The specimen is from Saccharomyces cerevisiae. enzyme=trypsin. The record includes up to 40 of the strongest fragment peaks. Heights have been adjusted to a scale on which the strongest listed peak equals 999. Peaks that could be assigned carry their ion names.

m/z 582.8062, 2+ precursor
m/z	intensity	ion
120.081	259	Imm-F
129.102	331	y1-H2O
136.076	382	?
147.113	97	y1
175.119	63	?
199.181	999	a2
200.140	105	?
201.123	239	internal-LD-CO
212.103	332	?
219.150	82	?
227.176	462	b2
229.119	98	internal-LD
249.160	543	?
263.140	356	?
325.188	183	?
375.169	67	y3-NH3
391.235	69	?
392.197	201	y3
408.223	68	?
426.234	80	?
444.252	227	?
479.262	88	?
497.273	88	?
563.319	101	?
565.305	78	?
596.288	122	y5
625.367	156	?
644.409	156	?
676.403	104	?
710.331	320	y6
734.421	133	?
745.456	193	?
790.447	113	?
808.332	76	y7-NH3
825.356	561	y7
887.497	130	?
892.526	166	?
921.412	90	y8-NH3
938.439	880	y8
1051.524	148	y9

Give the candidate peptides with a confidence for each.
LLLDNGFNMK [secure]

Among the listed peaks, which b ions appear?
b2.

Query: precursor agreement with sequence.
From the calculated m/z, 582.8077, an error of -2.6 ppm follows.

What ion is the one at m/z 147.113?
The m/z 147.113 peak is y1, meaning the last residue (K), charge 1+.